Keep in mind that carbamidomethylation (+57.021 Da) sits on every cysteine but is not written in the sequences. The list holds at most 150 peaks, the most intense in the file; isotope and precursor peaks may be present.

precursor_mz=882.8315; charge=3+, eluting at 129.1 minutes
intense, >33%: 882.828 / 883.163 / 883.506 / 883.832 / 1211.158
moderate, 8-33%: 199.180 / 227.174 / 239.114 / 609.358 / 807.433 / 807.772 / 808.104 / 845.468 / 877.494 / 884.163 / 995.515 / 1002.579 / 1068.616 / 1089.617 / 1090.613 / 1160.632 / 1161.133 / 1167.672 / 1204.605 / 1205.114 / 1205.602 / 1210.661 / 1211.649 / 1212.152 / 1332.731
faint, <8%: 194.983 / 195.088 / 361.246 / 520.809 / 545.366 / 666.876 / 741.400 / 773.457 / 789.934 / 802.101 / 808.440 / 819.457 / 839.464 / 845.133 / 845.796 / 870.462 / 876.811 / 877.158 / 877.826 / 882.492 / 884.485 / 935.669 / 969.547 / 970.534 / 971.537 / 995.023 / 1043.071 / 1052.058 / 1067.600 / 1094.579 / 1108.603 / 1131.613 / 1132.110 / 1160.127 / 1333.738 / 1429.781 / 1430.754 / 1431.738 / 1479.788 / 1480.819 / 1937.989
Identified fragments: 361.246 is y3 +TLK, 545.366 is y5 +LA, 1002.579 is y9, 1089.617 is y10 +S, 609.358 is y11++ +K, 1332.731 is y12 +D, 666.876 is y12++, 1479.788 is y13 +F, 789.934 is y14++ +V, 839.464 is y15++ +V, 1067.600 is y19++, 1131.613 is y21++ +GA, 1160.127 is y22++ +G, 1210.661 is y23++ +T, 845.133 is y24+++ +L, 227.174 is b2 +IL, 870.462 is b9, 969.547 is b10 +V, 1068.616 is b11 +V, 1167.672 is b12 +V, 1429.781 is b14 +FD, 995.023 is b19++, 1094.579 is y20-NH3++, 199.180 is a2, 876.811 is parent-H2O+++, 877.158 is parent-NH3+++, 882.828 is parent+++, 845.468 is y24+++ isotope, 845.796 is y24+++ 2nd isotope, 877.494 is parent-NH3+++ isotope, 877.826 is parent-NH3+++ 2nd isotope, 883.163 is parent+++ isotope, 1090.613 is y10 isotope, 1132.110 is y21++ isotope, 1211.158 is y23++ isotope, 1333.738 is y12 isotope
Candidates, best first:
1. ILTGGADKNVVVFDKSSEQILATLK | 99%
Molecular formula: C118H200N30O38
Calculated mass: 2645.4640 Da
Mass error: +3.3 ppm
Matched intensity: 56%
Bond coverage: 16 of 24
Protein's organism: Homo sapiens
Measured neutral mass: 2645.473 Da
Residues the ladder does not order: G5-A6, D7-N9, S17-Q19, L21-A22, T23-K25

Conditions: The biological source of the sample is Homo sapiens. Proteolysis: trypsin. Fragmentation used: HCD.